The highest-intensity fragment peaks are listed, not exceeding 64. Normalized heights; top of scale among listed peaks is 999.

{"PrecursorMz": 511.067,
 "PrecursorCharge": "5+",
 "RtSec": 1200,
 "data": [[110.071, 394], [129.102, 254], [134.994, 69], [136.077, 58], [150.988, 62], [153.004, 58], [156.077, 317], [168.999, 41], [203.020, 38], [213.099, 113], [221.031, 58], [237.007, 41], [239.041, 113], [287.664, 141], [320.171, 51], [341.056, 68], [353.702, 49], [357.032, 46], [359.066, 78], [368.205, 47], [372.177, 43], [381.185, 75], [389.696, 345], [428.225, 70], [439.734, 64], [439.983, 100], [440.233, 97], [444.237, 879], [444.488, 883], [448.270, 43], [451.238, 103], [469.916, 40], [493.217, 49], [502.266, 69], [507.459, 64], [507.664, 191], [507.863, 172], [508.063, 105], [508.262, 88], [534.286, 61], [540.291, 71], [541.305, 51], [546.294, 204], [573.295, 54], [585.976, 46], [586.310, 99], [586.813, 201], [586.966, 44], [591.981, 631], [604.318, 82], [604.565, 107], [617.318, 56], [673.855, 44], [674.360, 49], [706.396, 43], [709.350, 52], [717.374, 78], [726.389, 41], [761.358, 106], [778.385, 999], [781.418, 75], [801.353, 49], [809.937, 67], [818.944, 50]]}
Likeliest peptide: RYKSQDPRNPHNDRFVLSKGH (highly likely)
Mods: none; Share of listed intensity explained: 46%; Bond coverage: 9 of 20; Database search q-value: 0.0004; Protein match: Transketolase (TKT, P29401); Species: Homo sapiens; Observed mass: 2550.299 Da; Order not shown by the fragments: R1-Y2, S4-D6, P7-N9, P10-H11, N12-V16, S18-K19
Ion assignments:
ion	m/z
y1	156.077
y2	213.099
y4	428.225
y5	541.305
y10++	586.813
y15+++	591.981
b2	320.171
b3	448.270
b6	778.385
b6++	389.696
b9++	573.295
b6-NH3	761.358
b6-NH3++	381.185
p-NH3^5	507.664
internal PRN	368.205
imm H	110.071
imm Y	136.077
p-NH3^5 M+1	507.863
p-NH3^5 M+2	508.063
p-NH3^5 M+3	508.262

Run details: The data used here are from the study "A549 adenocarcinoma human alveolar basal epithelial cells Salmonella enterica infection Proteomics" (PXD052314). Species listed for the study: Escherichia coli and Homo sapiens. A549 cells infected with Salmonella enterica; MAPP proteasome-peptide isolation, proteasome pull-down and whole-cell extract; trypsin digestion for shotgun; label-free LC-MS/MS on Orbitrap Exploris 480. Sample conditions: strain: A549; material: cells. Was there a digestion step? No, the peptides were measured without protease treatment. Fragmentation: HCD; instrument: Orbitrap Exploris 480.